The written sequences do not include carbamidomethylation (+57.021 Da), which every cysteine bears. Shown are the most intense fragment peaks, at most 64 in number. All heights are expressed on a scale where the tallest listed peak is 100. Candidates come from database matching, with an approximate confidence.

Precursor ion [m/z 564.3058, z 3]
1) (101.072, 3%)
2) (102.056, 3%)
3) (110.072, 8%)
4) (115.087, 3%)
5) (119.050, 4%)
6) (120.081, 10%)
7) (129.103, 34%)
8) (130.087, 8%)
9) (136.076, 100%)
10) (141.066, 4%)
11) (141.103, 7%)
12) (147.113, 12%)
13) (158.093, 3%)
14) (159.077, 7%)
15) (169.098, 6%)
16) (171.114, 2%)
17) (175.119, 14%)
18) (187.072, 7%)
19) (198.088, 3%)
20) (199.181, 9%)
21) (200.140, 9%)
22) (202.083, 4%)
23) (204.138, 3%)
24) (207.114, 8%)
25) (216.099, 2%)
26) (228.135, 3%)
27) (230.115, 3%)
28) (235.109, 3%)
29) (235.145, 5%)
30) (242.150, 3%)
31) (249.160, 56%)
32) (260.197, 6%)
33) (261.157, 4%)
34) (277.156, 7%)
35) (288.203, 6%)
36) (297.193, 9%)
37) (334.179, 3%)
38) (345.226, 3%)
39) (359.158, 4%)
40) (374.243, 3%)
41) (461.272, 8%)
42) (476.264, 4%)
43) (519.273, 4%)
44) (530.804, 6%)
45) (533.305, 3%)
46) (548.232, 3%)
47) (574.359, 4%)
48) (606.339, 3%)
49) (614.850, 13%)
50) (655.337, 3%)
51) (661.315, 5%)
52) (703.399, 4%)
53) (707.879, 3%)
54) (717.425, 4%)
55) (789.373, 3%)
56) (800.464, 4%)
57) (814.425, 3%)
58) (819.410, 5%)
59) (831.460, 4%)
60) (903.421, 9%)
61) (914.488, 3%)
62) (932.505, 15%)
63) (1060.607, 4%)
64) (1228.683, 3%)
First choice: YIGEPAKTQEISNLK
P(correct): 99%
Other candidates: -
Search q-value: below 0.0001 | Protein match: Heat shock protein hsp88 (hsp88, O74225) | Position in protein: 47-61
Fragment assignments: 136.076: Y immonium, 249.160: a2+, 129.103: y1-H2O+, 932.505: y8+, 614.850: y11++, 147.113: y1+, 297.193: PAK internal, 200.140: AK internal, 461.272: y4+, 130.087: y1-NH3+, 159.077: GE-CO internal, 141.103: PA-CO internal, 187.072: GE internal, 277.156: b2+, 530.804: y9++, 260.197: y2+, 169.098: PA internal, 1060.607: y9+, 703.399: y6+, 202.083: SN internal, 574.359: y5+, 831.460: y7+, 359.158: TQE internal, 606.339: y11-NH3++, 230.115: TQ internal, 374.243: y3+, 707.879: y13++, 101.072: Q immonium, 228.135: NL internal, 814.425: y7-NH3+, 1228.683: y11+, 334.179: b3+, 914.488: y8-H2O+, 102.056: E immonium, 655.337: PAKTQE internal, 171.114: IG internal

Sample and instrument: Material from Neurospora crassa was analysed. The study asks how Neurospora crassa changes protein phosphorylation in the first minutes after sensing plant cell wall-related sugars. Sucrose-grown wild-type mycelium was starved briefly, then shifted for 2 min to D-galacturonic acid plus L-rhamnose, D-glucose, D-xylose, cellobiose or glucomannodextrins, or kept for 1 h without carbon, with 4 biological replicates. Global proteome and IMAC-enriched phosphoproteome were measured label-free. The sample: strain: FGSC 2489; genotype: wild type; medium: Vogel's salts, pre-grown on 2% sucrose; treatment: cellobiose; dose: 0.5%; time: 2 minute. The proteins underwent trypsin digestion. Note that the instrument was Q Exactive.